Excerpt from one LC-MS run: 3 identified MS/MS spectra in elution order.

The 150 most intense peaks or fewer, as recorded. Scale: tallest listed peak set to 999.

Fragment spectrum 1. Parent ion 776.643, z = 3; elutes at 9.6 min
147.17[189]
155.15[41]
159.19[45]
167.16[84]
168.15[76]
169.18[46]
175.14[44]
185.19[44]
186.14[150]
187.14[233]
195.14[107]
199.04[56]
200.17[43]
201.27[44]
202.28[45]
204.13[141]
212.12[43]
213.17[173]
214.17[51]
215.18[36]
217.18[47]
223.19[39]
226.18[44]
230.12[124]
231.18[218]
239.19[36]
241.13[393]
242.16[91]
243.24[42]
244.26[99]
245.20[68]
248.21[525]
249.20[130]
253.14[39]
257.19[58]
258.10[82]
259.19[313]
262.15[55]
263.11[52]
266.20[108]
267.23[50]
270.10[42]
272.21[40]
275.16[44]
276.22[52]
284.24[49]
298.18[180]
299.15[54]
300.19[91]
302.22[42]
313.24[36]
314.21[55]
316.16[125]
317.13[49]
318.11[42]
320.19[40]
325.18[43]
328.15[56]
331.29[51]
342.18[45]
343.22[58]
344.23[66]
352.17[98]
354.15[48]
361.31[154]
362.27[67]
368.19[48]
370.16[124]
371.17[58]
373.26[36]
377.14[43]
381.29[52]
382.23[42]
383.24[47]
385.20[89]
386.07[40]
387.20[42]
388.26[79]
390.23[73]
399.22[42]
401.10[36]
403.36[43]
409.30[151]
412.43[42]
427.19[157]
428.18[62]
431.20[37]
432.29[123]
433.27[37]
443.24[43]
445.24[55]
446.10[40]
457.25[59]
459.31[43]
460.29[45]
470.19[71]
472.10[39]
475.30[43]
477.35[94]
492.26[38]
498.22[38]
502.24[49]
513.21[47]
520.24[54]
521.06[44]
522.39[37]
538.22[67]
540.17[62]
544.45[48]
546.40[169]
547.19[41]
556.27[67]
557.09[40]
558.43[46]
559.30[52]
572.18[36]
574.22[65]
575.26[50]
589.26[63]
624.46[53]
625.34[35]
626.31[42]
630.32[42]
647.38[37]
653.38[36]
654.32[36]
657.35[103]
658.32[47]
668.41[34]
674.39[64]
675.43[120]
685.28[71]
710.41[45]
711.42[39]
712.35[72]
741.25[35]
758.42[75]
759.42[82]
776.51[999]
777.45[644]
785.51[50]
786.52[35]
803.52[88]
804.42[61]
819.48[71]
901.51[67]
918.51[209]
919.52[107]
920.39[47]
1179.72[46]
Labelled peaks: y1+ +K (147.17), y2+ +T (248.21), y3+ +I (361.31), y4+ +A (432.29), y5+ +N (546.40), y6+ +Q (674.39), y7+ +E (803.52), y8+ +D (918.51), b2+ +EE (259.19), b3+ +E (388.26), b4+ +G (445.24), b5+ +E (574.22), y3-NH3+ (344.23), y7-H2O+ (785.51), y8-NH3+ (901.51), b2-H2O+ (241.13), b3-H2O+ (370.16), b4-H2O+ (427.19), b5-H2O+ (556.27), b6-H2O+ (685.28), a2+ (231.18), b4-H2O+ M+1 (428.18), y4+ M+1 (433.27), y8+ M+1 (919.52)
Interpretation: EEEGEEESNDNM[+15.9949]DEQNAITK selected as M+1
Probability: 99%
Other candidates: none close

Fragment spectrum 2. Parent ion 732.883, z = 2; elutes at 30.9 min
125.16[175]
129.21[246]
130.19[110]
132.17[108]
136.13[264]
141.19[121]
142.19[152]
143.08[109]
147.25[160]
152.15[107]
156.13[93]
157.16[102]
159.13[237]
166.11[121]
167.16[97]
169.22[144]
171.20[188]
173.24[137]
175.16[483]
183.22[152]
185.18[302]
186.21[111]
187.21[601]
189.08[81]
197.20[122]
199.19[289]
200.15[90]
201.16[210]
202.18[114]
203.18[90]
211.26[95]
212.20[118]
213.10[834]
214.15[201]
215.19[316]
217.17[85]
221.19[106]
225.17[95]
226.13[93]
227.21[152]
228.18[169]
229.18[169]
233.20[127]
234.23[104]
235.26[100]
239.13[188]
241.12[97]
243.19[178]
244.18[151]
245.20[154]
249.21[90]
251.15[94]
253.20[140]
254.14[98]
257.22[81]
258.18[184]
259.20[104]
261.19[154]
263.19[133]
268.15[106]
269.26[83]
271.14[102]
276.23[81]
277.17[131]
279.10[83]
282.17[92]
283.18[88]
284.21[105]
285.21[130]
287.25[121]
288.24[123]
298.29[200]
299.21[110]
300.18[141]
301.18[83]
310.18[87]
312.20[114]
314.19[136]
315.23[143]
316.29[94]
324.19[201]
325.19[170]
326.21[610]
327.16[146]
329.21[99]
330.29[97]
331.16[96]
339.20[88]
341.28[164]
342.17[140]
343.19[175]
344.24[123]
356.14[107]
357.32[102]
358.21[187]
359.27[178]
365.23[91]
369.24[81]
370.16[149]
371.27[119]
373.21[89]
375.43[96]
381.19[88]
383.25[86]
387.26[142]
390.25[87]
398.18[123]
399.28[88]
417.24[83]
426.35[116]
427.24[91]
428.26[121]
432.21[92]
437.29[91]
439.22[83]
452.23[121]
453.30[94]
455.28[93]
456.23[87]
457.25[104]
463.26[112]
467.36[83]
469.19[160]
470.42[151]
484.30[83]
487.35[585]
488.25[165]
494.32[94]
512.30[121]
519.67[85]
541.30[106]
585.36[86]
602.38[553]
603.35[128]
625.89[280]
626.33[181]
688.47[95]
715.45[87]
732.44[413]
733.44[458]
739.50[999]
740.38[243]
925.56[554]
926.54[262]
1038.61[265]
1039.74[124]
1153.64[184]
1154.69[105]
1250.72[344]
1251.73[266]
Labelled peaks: y1+ +R (175.16), y2+ +L (288.24), y3+ +A (359.27), y4+ +Q (487.35), y5+ +D (602.38), y6+ +H (739.50), y7+ +W (925.56), y8+ +L (1038.61), y9+ +D (1153.64), y10+ +P (1250.72), b2+ +LT (215.19), b3+ +P (312.20), b4+ +D (427.24), y1-H2O+ (157.16), y3-H2O+ (341.28), y5-NH3+ (585.36), b2-H2O+ (197.20), a2+ (187.21), a3+ (284.21), W immonium (159.13), y4+ M+1 (488.25), y5+ M+1 (603.35), y6+ M+1 (740.38), y7+ M+1 (926.54), y8+ M+1 (1039.74), y9+ M+1 (1154.69), y10+ M+1 (1251.73)
Interpretation: LTPDLWHDQALR
Probability: 99%
Other candidates: none close

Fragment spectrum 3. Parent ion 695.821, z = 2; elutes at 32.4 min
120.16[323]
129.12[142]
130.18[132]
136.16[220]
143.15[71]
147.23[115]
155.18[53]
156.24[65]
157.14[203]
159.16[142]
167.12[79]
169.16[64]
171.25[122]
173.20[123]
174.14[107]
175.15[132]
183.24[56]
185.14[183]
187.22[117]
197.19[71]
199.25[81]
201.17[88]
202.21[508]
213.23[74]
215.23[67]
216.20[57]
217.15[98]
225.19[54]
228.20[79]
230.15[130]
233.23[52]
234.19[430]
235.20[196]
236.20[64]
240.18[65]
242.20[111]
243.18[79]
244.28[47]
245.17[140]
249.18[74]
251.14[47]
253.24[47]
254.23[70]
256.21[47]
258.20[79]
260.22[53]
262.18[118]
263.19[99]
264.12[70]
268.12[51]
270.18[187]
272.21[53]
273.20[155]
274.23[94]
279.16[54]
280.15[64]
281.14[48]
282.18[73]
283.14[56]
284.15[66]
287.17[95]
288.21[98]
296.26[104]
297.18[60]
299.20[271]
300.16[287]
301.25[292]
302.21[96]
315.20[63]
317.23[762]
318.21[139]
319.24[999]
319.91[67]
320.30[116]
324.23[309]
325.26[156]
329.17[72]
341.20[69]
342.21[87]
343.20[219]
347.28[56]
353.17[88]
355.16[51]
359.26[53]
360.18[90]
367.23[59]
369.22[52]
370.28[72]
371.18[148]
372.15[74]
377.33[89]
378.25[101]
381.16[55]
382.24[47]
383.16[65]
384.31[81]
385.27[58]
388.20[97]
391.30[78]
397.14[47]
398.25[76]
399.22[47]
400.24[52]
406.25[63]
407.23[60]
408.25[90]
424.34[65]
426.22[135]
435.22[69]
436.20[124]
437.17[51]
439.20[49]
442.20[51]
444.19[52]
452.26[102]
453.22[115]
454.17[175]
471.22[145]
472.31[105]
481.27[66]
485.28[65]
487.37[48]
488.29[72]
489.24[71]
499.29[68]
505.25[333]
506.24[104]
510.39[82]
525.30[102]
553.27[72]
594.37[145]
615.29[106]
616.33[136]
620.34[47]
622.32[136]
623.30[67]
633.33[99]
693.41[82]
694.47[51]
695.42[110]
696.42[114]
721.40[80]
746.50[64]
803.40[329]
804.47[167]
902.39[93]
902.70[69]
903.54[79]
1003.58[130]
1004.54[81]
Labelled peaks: y2+ +HY (319.24), y3+ +W (505.25), y4+ +Q (633.33), y5+ +L (746.50), y6+ +G (803.40), y7+ +V (902.39), y8+ +T (1003.58), b2+ +SN (202.21), b3+ +D (317.23), b4+ +A (388.20), y2-H2O+ (301.25), y4-NH3+ (616.33), b2-NH3+ (185.14), b3-H2O+ (299.20), b3-NH3+ (300.16), b4-H2O+ (370.28), b4-NH3+ (371.18), b5-H2O+ (471.22), a4+ (360.18), Y immonium (136.16), W immonium (159.16), y3+ M+1 (506.24), y6+ M+1 (804.47), y8+ M+1 (1004.54)
Interpretation: SNDATVGLQWHY
Probability: 99%
Other candidates: none close

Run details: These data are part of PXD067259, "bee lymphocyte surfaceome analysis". The sample derives from Apis mellifera. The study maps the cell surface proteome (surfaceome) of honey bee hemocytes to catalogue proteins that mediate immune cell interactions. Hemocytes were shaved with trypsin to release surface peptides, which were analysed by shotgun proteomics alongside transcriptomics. Sample conditions: material: hemocytes; extract: cell-surface tryptic shaving peptides. Proteins were proteolysed with trypsin. Instrument: Orbitrap Exploris 240; fragmentation: HCD. Fragment masses are of low resolution, good to about 0.5 m/z.